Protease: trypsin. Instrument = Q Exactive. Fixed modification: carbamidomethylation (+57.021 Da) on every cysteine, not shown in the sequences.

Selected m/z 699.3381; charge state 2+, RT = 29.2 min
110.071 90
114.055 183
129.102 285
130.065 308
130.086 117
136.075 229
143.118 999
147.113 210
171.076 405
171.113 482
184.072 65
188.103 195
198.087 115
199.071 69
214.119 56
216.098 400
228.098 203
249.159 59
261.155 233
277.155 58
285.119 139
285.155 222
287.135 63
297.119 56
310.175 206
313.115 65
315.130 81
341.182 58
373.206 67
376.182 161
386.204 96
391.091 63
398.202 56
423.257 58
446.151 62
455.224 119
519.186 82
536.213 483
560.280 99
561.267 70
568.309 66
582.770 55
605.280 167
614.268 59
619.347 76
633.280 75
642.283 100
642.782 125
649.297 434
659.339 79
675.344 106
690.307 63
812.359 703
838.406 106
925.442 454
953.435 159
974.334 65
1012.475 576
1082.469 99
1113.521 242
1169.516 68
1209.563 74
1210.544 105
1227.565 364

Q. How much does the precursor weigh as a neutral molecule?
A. From (m/z − 1.00728) × 2 we get 1396.662 Da.

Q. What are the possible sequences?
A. AVNTSLYLCDNK (very strong)

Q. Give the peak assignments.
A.
143.118 → a2
812.359 → y6
1012.475 → y8
536.213 → y4
171.113 → b2
925.442 → y7
649.297 → y5
216.098 → internal NT
1227.565 → y10
129.102 → y1-H2O
1113.521 → y9
261.155 → y2
136.075 → immonium Y
285.155 → b3
147.113 → y1
188.103 → internal NT-CO
605.280 → y10-H2O 2+
376.182 → y3
455.224 → b5-H2O
130.086 → y1-NH3
198.087 → internal NT-H2O
1210.544 → y10-NH3
386.204 → b4
519.186 → y4-NH3
1209.563 → y10-H2O
568.309 → b6-H2O
249.159 → internal LY-CO
277.155 → internal LY
214.119 → internal VN

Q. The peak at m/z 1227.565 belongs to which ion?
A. That peak, m/z 1227.565, is y10: the last 10 residues (NTSLYLCDNK), charge 1+.